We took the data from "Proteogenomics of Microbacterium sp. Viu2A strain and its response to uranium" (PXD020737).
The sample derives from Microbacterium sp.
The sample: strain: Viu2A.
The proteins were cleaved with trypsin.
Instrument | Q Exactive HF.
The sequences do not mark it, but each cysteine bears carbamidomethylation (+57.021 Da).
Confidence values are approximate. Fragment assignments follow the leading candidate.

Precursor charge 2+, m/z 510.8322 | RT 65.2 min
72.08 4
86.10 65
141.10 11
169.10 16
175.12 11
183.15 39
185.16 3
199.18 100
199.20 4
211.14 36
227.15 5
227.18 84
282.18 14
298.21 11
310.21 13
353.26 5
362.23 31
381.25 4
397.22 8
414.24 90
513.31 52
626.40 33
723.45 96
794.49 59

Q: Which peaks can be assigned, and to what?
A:
| m/z | ion |
|---|---|
| 72.08 | immonium V |
| 86.10 | immonium L/I |
| 141.10 | internal-AP-CO |
| 169.10 | internal-AP |
| 175.12 | y1 |
| 183.15 | internal-PI-CO |
| 199.18 | a2 |
| 211.14 | internal-PI |
| 227.18 | b2 |
| 282.18 | internal-IAP |
| 298.21 | b3 |
| 310.21 | internal-PIV |
| 362.23 | y7^2+ |
| 397.22 | y4-NH3 |
| 414.24 | y4 |
| 513.31 | y5 |
| 626.40 | y6 |
| 723.45 | y7 |
| 794.49 | y8 |

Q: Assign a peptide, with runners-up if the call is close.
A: LIAPIVPAAR, 99%